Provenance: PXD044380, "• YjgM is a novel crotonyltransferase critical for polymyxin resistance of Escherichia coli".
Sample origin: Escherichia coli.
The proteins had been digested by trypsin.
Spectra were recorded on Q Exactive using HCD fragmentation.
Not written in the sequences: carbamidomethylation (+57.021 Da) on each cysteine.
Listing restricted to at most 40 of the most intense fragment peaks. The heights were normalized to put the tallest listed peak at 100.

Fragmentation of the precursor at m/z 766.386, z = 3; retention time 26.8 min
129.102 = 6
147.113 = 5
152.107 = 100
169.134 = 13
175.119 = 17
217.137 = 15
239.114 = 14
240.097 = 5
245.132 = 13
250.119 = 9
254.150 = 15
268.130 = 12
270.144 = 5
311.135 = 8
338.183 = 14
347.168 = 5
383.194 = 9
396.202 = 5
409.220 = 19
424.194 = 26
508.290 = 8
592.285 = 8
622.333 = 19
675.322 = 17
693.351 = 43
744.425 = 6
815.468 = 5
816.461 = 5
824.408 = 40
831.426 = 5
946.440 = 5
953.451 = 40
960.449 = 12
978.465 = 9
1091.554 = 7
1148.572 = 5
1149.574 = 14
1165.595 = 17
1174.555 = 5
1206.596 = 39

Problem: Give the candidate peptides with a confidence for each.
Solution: THGQPATPSTIGK(cr)EMANVAYR - 99%

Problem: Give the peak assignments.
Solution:
  175.119 y1+
  239.114 b2+
  254.150 int(GK(cr))
  270.144 int(PAT)
  338.183 y2+
  347.168 b7++
  383.194 int(GK(cr)E)
  396.202 a4+
  409.220 y3+
  424.194 b4+
  508.290 y4+
  592.285 b6+
  622.333 y5+
  675.322 b7-H2O+
  824.408 y7+
  953.451 y8+
  960.449 b10-H2O+
  978.465 b10+
  1091.554 b11+
  1148.572 b12+
  1149.574 y9+
  1206.596 y10+

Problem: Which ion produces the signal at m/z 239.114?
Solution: m/z 239.114 is due to b2+, that is, the first 2 residues (TH), charge 1+.

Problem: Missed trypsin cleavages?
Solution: It has none.

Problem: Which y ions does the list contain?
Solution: y1, y2, y3, y4, y5, y7, y8, y9 and y10.

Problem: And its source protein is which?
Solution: Adenylosuccinate lyase (purB, P0AB89), residues 170 to 190.